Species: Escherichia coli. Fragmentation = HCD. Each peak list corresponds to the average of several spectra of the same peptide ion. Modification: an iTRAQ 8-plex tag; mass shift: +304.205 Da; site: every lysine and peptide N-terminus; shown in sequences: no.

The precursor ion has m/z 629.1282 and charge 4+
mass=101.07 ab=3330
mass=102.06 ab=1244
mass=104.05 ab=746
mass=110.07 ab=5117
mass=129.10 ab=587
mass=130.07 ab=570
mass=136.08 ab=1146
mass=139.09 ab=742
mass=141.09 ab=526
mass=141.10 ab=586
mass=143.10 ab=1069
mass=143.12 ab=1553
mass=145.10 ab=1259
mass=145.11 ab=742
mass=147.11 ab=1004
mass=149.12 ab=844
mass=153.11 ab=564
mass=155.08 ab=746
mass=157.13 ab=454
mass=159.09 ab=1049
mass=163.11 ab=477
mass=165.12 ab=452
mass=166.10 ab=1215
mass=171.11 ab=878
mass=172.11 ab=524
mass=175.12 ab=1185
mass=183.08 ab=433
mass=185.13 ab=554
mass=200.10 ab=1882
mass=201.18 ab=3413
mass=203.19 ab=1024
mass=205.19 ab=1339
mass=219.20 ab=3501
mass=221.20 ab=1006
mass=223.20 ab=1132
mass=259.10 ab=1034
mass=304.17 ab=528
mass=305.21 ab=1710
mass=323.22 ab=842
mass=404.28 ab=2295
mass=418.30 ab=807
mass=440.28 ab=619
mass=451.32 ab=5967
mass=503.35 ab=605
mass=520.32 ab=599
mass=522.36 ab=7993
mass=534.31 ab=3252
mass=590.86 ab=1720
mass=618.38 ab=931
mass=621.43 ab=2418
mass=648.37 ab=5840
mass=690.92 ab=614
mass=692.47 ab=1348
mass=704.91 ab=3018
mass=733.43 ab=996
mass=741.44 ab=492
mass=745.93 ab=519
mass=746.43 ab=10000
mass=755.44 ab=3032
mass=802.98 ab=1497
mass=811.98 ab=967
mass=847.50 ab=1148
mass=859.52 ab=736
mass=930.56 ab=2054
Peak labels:
451.32,y1 +K
522.36,y2 +A
621.43,y3 +V
692.47,y4 +A
404.28,b1 +V
503.35,b2 +V
618.38,b3 +D
746.43,b4 +Q
859.52,b5 +L
930.56,b6 +A
534.31,b7^2+ +H
590.86,b8^2+ +I
648.37,b9^2+ +D
704.91,b10^2+ +L
755.44,b11^2+ +T
811.98,b12^2+ +L
847.50,b13^2+ +A
802.98,b12-H2O^2+
143.12,int. AV-CO
157.13,int. LA-CO
171.11,int. AV
172.11,int. AQ-CO
185.13,int. LA
200.10,int. AQ
101.07,imm Q
110.07,imm H
305.21,intact tag
Putative peptide: VVDQLAHIDLTLAQAVAK [near certain, 99%]
Theoretical neutral mass: 2512.4838 Da
From protein: Catalase HPII (katE, P21179)
Location: 543-560
Protein's organism: Escherichia coli